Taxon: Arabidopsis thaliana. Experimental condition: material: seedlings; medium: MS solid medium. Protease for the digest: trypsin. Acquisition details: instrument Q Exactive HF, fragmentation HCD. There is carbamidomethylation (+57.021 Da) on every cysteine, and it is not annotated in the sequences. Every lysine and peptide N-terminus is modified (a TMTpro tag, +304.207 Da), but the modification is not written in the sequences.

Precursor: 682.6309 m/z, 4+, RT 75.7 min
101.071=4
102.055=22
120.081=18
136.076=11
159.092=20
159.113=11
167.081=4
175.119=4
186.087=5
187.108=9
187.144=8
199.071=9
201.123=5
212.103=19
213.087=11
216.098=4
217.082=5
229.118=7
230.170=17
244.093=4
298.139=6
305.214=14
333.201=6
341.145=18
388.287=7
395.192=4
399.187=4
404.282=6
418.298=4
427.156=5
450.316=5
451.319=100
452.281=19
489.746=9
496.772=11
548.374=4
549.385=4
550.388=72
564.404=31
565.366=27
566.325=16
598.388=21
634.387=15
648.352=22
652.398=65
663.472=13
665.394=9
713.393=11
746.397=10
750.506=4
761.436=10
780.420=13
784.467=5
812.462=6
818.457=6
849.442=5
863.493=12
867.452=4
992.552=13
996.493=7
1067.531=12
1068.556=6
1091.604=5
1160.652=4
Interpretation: FISPNEVSVETIDGGNTIVK
Reliability: probable
Elemental formula: C109[13C]14H201N25[15N]4O39 | Calculated monoisotopic mass: 2726.4988 Da | Error: -1.6 ppm | Matched intensity: 54% | Backbone bonds with an ion: 8 of 19 | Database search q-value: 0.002 | Observed mass: 2726.494 Da
Fragment matches: 102.055 E immonium, 120.081 F immonium, 159.113 int(VS-CO), 187.108 int(VS), 201.123 int(IS), 212.103 int(PN), 216.098 int(NT), 229.118 int(EV), 244.093 int(NE), 305.214 whole tag, 341.145 int(PNE), 451.319 y1, 452.281 b1, 550.388 y2, 565.366 b2, 634.387 b3-H2O, 652.398 b3, 663.472 y3, 863.493 b5, 1091.604 b7
Apparently also in the isolation window: NFVDSEAVESVLK [z=3] - 564.404 y2, 566.325 b2, 665.394 b3, 750.506 y4, 780.420 b4, 867.452 b5, 996.493 b6, 1067.531 b7